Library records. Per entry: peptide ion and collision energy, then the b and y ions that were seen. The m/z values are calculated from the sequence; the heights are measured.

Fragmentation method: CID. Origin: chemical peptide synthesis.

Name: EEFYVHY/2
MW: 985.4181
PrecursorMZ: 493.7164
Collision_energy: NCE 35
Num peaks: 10
182.08 70 y1
259.09 30 b2
319.14 480 y2
364.67 310 y5^2
403.18 30 b6^2
418.21 999 y3
429.20 20 y6^2
581.27 539 y4
728.34 190 y5
805.35 50 b6

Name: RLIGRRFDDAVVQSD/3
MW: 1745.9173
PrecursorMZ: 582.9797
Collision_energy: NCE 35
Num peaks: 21
221.08 94 y2
270.19 38 b2
298.70 19 b5^2
349.14 132 y3
376.75 113 b6^2
440.30 38 b4
448.20 94 y4
450.29 189 b7^2
507.80 905 b8^2
547.27 151 y5
565.31 830 b9^2
600.83 132 b10^2
618.31 132 y6
650.37 471 b11^2
682.83 57 y12^2
699.90 999 b12^2
733.34 151 y7
739.37 38 y13^2
763.93 698 b13^2
795.92 641 y14^2
807.45 170 b14^2

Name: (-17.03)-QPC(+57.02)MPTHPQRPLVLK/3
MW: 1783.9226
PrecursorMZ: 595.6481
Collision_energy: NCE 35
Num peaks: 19
209.09 20 b2
260.20 20 y2
369.12 609 b3
418.16 10 b7^2
466.69 10 b8^2
472.35 20 y4
475.81 190 y8^2
500.16 20 b4
544.34 70 y9^2
569.40 20 y5
643.39 999 y11^2
708.91 230 y12^2
713.84 10 b12^2
725.50 10 y6
763.37 140 b13^2
788.93 150 y13^2
819.92 220 b14^2
835.32 40 b7
950.61 70 y8

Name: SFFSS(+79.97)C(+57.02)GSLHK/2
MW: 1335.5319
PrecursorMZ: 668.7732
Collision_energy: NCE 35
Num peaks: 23
235.11 400 b2
271.16 10 y5^2
284.17 100 y2
351.17 40 y6^2
382.18 290 b3
397.26 80 y3
434.67 20 y7^2
469.21 100 b4
478.19 30 y8^2
484.29 110 y4
541.31 220 y5
551.72 999 y9^2
595.72 60 b10^2
625.26 140 y10^2
636.21 749 b5
701.34 310 y6
796.24 20 b6
853.26 20 b7
868.34 200 y7
955.37 320 y8
1053.37 10 b9
1102.44 200 y9
1190.43 190 b10

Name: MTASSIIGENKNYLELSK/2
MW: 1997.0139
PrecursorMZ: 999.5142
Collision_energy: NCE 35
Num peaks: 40
347.23 120 y3
391.16 30 b4
476.27 100 y4
478.20 20 b5
554.80 20 y9^2
566.79 10 b11^2
589.36 90 y5
591.28 50 b6
623.81 20 b12^2
647.84 10 y11^2
704.36 110 b7
705.34 40 b13^2
752.42 130 y6
760.92 60 y13^2
761.39 90 b8
804.44 140 y14^2
826.40 70 b15^2
847.95 220 y15^2
866.46 180 y7
882.95 40 b16^2
883.47 260 y16^2
890.43 40 b9
926.46 90 b17^2
933.99 100 y17^2
1004.47 10 b10
1108.60 290 y9
1132.57 70 b11
1237.64 150 y10
1246.61 40 b12
1294.66 999 y11
1407.75 529 y12
1409.67 150 b13
1520.83 80 y13
1522.76 110 b14
1607.86 50 y14
1651.80 140 b15
1694.90 30 y15
1764.88 120 b16
1765.93 80 y16
1851.92 20 b17

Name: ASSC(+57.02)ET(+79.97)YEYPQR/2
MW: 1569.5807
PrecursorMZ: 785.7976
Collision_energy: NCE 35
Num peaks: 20
303.18 20 y2
400.23 999 y3
406.14 10 b4
428.20 20 y6^2
535.18 30 b5
563.29 849 y4
583.23 10 y8^2
663.25 100 y9^2
692.34 320 y5
706.76 150 y10^2
716.20 10 b6
750.28 60 y11^2
855.40 70 y6
879.26 20 b7
1008.30 170 b8
1036.41 70 y7
1165.46 30 y8
1171.36 240 b9
1268.42 10 b10
1396.48 40 b11